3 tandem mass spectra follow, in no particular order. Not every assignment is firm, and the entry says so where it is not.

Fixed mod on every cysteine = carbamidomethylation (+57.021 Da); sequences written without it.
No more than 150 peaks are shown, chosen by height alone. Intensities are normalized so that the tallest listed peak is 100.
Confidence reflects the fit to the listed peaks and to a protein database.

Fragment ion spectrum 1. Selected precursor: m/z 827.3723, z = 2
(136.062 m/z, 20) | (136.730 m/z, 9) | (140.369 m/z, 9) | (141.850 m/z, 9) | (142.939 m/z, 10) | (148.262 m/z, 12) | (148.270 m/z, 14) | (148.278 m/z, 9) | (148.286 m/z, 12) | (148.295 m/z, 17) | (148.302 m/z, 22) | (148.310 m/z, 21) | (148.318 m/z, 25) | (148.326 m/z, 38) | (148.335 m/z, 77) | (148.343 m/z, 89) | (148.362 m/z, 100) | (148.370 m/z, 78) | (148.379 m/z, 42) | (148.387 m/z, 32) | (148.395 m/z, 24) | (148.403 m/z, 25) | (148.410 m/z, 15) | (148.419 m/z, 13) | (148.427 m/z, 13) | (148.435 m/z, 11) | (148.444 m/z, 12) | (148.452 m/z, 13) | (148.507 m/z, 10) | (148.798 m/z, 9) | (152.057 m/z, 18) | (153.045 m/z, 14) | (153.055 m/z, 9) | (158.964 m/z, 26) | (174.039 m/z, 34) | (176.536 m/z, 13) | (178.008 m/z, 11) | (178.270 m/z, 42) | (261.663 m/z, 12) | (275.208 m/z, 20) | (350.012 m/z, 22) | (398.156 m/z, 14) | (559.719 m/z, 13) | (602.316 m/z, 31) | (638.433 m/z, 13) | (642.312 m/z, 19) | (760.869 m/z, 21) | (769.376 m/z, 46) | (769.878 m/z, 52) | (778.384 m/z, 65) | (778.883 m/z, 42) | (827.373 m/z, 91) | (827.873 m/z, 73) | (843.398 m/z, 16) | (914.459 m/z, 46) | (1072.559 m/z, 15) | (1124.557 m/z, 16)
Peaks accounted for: none
Best hit: no peptide assigned
Precursor neutral mass: 1652.730 Da

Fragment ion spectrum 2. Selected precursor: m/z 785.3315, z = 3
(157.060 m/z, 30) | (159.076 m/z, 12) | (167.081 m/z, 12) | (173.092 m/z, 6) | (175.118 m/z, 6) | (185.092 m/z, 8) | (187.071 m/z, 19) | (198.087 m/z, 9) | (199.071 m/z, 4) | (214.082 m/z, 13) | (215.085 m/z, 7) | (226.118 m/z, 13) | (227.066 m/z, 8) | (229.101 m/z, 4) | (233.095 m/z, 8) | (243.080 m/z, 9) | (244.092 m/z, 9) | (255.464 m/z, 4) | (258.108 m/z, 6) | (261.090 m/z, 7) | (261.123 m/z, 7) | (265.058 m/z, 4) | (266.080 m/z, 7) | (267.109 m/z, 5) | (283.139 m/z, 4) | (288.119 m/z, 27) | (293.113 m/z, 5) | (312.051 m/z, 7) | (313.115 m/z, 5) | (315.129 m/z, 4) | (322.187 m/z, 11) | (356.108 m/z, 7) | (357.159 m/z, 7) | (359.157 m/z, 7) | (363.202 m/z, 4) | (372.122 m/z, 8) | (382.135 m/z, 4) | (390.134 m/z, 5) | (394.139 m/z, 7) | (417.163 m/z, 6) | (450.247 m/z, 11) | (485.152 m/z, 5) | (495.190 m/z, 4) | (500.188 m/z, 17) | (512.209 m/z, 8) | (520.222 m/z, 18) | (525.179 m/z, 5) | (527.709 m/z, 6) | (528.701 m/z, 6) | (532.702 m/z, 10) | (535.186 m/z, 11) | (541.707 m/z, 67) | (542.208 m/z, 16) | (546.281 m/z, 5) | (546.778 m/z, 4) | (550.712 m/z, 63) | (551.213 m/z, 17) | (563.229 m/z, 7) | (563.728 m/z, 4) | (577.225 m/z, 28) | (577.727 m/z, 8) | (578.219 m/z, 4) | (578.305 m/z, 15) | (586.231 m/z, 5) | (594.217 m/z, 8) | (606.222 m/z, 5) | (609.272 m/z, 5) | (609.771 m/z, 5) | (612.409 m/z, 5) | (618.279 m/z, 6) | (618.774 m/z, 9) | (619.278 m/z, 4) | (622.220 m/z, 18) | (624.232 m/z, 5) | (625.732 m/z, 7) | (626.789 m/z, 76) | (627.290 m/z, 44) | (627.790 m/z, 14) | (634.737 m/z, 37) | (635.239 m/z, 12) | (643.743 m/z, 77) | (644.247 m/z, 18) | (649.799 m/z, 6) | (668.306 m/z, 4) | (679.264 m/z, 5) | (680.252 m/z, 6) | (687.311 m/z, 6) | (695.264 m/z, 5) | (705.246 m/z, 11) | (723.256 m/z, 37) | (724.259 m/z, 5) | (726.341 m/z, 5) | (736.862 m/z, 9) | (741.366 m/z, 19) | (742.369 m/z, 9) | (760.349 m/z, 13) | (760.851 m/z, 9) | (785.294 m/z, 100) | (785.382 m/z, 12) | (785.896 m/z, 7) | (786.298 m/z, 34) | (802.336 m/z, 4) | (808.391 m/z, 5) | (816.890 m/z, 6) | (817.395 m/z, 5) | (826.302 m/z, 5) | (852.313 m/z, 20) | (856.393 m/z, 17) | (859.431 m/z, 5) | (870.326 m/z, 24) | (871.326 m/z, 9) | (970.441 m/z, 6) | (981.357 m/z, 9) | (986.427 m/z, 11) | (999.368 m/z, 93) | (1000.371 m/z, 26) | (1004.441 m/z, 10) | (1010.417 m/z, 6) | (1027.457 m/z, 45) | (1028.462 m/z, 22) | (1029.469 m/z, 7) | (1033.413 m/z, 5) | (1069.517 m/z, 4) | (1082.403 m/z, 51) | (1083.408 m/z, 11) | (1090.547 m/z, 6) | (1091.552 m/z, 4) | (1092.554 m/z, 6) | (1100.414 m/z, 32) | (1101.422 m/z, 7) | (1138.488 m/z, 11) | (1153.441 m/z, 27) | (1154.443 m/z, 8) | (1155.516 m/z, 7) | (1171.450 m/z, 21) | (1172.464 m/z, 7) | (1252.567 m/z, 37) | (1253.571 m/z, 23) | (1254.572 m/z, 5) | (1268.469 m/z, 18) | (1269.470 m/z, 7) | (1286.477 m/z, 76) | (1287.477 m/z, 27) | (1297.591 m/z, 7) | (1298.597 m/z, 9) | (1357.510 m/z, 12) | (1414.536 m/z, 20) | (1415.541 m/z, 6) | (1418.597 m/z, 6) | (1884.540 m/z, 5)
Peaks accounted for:
y1	175.118
y2	322.187
y3	450.247
y4	578.305
y5	741.366
y6	856.393
y7	970.441
y8	1027.457
y9	1155.516
y10	1252.567
y10++	626.789
b2	261.090
b3	390.134
b5	624.232
y9-NH3	1138.488
y10-NH3++	618.279
y11-H2O++	668.306
y13-H3PO4++	760.349
y14-H3PO4++	816.890
b2-H2O	243.080
b3-H2O	372.122
b4-H2O	535.186
b5-H2O	606.222
b9-H3PO4	1004.441
a2	233.095
internal PQG	283.139
internal MEYA	495.190
internal PQGND	512.209
y10++ isotope	627.290
y10++ 2nd isotope	627.790
y5 isotope	742.369
y13-H3PO4++ isotope	760.851
y14-H3PO4++ isotope	817.395
y8 isotope	1028.462
y8 2nd isotope	1029.469
y10 isotope	1253.571
y10 2nd isotope	1254.572
Best hit: EMEYALS(+79.97)PTPQGNDYQQFR (fairly confident, 90%) or EMEYALSPT(+79.97)PQGNDYQQFR (doubtful, 5%)
Calculated monoisotopic mass: 2352.9722 Da
Explained intensity: 24%
Precursor neutral mass: 2352.973 Da

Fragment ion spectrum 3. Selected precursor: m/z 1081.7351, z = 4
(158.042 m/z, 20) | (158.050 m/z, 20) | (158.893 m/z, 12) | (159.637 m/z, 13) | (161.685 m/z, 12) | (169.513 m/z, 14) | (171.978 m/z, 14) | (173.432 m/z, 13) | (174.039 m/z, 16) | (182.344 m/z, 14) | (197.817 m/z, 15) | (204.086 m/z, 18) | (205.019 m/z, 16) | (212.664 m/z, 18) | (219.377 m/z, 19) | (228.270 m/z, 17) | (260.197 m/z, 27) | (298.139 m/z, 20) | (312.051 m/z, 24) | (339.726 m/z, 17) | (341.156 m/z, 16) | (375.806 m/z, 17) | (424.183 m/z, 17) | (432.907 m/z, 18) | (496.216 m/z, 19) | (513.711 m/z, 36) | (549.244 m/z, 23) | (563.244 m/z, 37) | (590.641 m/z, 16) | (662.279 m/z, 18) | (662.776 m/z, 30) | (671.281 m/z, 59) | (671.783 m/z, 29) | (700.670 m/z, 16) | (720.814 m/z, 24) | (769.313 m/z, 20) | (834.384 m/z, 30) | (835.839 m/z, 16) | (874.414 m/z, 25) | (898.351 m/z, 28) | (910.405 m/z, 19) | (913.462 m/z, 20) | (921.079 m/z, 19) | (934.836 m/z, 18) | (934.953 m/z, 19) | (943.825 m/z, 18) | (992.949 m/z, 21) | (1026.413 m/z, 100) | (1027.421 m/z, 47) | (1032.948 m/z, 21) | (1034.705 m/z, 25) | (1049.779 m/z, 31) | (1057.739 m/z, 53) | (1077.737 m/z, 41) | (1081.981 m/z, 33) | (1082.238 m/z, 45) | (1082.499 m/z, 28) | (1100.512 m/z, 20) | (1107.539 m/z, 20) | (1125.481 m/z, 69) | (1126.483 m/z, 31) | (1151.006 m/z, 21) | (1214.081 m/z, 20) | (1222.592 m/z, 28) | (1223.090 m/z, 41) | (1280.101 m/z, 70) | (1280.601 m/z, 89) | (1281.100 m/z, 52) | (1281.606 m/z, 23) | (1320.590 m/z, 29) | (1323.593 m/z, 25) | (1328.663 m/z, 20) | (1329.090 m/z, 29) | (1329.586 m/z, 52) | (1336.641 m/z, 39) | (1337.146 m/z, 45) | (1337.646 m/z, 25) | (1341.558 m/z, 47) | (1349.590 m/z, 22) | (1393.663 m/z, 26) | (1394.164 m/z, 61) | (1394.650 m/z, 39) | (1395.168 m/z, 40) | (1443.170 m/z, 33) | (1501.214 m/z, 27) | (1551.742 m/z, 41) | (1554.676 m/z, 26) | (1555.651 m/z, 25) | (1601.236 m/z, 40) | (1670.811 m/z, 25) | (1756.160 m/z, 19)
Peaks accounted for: none
Best hit: unassigned
Precursor neutral mass: 4322.911 Da

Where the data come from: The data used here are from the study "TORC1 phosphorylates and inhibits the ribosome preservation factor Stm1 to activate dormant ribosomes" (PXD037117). The study covers Saccharomyces cerevisiae and Homo sapiens. Acquired on Orbitrap Fusion Lumos.